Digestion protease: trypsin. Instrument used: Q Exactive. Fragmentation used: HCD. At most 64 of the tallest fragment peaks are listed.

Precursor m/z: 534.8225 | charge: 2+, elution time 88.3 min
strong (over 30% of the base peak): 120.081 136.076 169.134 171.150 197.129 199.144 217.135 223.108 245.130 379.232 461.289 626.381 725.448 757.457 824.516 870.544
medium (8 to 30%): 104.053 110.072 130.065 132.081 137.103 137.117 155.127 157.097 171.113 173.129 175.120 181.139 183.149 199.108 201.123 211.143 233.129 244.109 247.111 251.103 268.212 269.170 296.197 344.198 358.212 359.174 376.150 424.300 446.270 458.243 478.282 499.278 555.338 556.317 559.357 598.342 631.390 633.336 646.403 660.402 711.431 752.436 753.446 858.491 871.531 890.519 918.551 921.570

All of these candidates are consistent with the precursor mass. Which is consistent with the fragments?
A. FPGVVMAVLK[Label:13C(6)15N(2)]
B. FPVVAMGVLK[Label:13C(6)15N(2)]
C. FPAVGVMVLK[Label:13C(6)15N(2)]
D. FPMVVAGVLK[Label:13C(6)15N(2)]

FPVVAMGVLK[Label:13C(6)15N(2)], labeled B. b and y ions matched to peaks: 6 for A, 11 for B, 6 for C and 7 for D.

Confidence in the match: high, 99%
Ions assigned: 155.127 = y1 | 268.212 = y2 | 424.300 = y4 | 555.338 = y5 | 626.381 = y6 | 725.448 = y7 | 824.516 = y8 | 921.570 = y9 | 461.289 = y9++ | 245.130 = b2 | 344.198 = b3 | 137.117 = y1-H2O | 217.135 = a2 | 296.197 = internal PVV | 359.174 = internal VAMG | 104.053 = Imm-M | 120.081 = Imm-F